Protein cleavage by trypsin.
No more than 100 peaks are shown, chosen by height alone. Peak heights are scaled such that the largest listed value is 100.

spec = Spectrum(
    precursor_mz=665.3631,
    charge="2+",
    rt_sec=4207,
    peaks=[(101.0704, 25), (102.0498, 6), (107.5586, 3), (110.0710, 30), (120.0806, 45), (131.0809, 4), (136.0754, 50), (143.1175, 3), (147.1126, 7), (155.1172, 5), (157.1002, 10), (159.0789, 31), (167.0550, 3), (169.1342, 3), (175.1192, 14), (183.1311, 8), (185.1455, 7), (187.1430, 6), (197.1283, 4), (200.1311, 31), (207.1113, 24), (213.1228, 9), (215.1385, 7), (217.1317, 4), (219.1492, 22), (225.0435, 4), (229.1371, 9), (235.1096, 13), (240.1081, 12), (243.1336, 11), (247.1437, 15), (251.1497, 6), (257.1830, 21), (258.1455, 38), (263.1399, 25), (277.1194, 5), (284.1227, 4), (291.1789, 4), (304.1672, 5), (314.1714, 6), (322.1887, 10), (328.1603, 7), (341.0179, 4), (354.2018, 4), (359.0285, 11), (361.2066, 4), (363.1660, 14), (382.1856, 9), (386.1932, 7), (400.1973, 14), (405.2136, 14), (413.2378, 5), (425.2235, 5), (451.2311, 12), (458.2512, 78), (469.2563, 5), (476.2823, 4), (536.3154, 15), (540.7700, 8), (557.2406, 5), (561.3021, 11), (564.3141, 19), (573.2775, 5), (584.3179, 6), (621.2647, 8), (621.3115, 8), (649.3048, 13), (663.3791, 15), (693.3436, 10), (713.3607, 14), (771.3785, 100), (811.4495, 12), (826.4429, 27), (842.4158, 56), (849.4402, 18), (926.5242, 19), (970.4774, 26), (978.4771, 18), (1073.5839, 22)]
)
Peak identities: 263.1399 = y_2; 400.1973 = y_3; 584.3179 = y_5; 713.3607 = y_6; 826.4429 = y_7; 159.0789 = b_2; 258.1455 = b_3; 405.2136 = b_4; 382.1856 = y_3-H2O; 131.0809 = a_2; 304.1672 = int GVF; 314.1714 = int IEA; 322.1887 = int ALH; 413.2378 = int VIEA; 451.2311 = int EALH; 110.0710 = imm. H; 120.0806 = imm. F
ID: TGVFVIEALHPF 99%
Calculated monoisotopic mass: 1328.7129 Da
Mass error: -0.9 ppm
Cleavages seen: 8 of 11
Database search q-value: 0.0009
Precursor neutral mass: 1328.712 Da
Cleavage: one end was not made by the enzyme
Order taken from the database: T1-G2, A8-L9, P11-F12